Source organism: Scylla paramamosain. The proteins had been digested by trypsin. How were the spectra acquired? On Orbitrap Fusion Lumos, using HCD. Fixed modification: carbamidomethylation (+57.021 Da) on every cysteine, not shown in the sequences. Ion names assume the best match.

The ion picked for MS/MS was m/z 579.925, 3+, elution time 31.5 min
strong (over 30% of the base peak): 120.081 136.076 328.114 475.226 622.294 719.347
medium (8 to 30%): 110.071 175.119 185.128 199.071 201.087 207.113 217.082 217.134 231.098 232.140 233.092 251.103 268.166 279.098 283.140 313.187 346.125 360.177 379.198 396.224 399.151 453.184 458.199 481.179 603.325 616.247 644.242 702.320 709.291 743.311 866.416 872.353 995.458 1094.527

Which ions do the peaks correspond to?
136.076,immonium Y
719.347,y6
622.294,y5
120.081,immonium F
475.226,y4
995.458,y8
232.140,y2
110.071,immonium H
872.353,b7
644.242,b5
866.416,y7
616.247,a5
1094.527,y9
743.311,b6
481.179,DNNH internal
175.119,y1
360.177,y6^2
279.098,b2
458.199,y4-NH3
251.103,a2
702.320,y6-NH3

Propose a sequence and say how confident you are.
#1 YDNNHVEFPFNEGR [99%]

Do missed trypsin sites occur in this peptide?
No site was missed.

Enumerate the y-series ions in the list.
y1, y2, y4, y5, y6, y7, y8 and y9.